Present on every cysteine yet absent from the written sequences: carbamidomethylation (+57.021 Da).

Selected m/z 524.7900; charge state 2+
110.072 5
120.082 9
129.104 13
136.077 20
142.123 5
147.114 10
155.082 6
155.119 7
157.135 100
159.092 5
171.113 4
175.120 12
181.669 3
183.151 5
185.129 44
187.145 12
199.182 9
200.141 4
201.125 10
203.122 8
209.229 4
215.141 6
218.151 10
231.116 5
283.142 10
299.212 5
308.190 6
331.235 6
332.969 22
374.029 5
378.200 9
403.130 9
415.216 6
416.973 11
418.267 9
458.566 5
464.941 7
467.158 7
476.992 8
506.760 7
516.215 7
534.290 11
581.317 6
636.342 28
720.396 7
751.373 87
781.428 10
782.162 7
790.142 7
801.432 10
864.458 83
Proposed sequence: ALIDSMSLAK
Confidence: high
Elemental formula: C45H81N11O15S
Precursor error: +1.9 ppm
Bonds covered: 7 of 9
Protein: X-ray repair cross-complementing protein 5 (XRCC5, P13010)
Taxon: Homo sapiens
Identified fragments: {"129.104": "y_1-H2O+", "147.114": "y_1+", "157.135": "a_2+", "185.129": "b_2+", "200.141": "y_2-H2O+", "201.125": "y_2-NH3+", "218.151": "y_2+", "331.235": "y_3+", "418.267": "y_4+", "636.342": "y_6+", "751.373": "y_7+", "864.458": "y_8+"}

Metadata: Source species: Homo sapiens. Ions fragmented via HCD.